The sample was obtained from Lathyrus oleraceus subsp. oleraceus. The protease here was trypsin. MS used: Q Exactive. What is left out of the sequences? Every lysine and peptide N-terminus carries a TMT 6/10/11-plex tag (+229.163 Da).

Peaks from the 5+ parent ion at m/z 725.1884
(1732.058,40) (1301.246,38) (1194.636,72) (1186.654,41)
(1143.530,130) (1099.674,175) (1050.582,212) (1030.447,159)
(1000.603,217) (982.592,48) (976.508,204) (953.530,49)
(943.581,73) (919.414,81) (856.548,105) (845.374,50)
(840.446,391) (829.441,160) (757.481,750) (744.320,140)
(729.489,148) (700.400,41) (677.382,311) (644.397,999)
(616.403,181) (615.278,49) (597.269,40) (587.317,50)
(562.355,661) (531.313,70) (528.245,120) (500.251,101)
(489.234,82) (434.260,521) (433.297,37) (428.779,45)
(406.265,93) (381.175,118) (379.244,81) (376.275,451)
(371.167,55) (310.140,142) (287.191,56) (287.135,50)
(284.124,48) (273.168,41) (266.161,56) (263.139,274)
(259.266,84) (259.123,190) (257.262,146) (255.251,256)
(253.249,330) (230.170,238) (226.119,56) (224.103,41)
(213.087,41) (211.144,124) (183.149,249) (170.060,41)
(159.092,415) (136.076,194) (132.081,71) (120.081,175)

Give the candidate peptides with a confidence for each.
  GFPLLVSGVPPDAFSETGQLWGSPLYDWK | 99%

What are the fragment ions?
{"644.397": "b4", "757.481": "b5", "562.355": "y2", "434.260": "b2", "376.275": "y1", "159.092": "Imm-W", "840.446": "y4", "677.382": "y3", "183.149": "PL-CO internal", "230.170": "whole tag", "1000.603": "b8", "1050.582": "y6", "136.076": "Imm-Y", "616.403": "a4", "120.081": "Imm-F", "1099.674": "b9", "729.489": "a5", "310.140": "PPD internal", "211.144": "PL internal", "528.245": "PPDAF internal", "381.175": "PPDA internal", "856.548": "b6", "406.265": "a2", "489.234": "PLYD internal", "943.581": "b7", "1194.636": "y8", "531.313": "b3", "287.191": "b1", "287.135": "TGQ internal", "953.530": "y5", "615.278": "PPDAFS internal", "284.124": "PDA internal", "982.592": "b8-H2O", "273.168": "y2-NH3^2", "213.087": "PD internal"}